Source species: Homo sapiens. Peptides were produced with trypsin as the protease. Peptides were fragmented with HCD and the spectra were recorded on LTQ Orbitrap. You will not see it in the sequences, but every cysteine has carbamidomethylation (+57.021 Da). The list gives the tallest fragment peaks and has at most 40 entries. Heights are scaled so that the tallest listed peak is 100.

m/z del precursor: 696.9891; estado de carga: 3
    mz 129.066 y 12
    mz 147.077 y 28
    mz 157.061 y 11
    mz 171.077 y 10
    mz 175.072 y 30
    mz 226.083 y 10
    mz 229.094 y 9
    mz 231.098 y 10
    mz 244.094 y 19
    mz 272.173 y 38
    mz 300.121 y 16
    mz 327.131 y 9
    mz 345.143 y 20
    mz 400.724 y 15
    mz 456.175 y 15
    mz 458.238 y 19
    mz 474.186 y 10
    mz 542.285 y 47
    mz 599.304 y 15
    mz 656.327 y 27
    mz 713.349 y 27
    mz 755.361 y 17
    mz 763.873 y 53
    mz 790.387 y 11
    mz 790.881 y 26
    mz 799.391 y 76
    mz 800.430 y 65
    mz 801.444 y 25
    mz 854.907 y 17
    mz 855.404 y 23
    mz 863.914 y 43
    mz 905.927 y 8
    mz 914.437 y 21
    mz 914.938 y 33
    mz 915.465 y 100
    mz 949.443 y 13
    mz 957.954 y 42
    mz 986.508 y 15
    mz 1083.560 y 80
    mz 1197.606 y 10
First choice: SSSTEATNNNPAN[+0.9840]GTQNKPR - almost certain
PTMs: deamidation on N13; Calculated monoisotopic mass: 2087.9468 Da; Precursor mass error: -0.6 ppm; Share of listed intensity explained: 85%; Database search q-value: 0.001; Source protein: Pygopus homolog 1 (PYGO1, Q9Y3Y4); Residues: 289-308; Protein's organism: Homo sapiens; Order not shown by the fragments: G14-K18, P19-R20
Fragment assignments: y2 at 272.173; y7(2+) at 400.724; y8 at 915.465; y8(2+) at 458.238; y9 at 986.508; y10 at 1083.560; y10(2+) at 542.285; y11 at 1197.606; y11(2+) at 599.304; y12(2+) at 656.327; y13(2+) at 713.349; y14(2+) at 763.873; y15(2+) at 799.391; y16(2+) at 863.914; y17(2+) at 914.437; y18(2+) at 957.954; b2 at 175.072; y14-NH3(2+) at 755.361; y15-H2O(2+) at 790.387; y15-NH3(2+) at 790.881; y16-H2O(2+) at 854.907; y16-NH3(2+) at 855.404; y17-NH3(2+) at 905.927; y18-NH3(2+) at 949.443; b2-H2O at 157.061; b3-H2O at 244.094; b4-H2O at 345.143; b5-H2O at 474.186; a2 at 147.077; internal NN at 229.094; internal TE at 231.098; y17(2+) M+1 at 914.938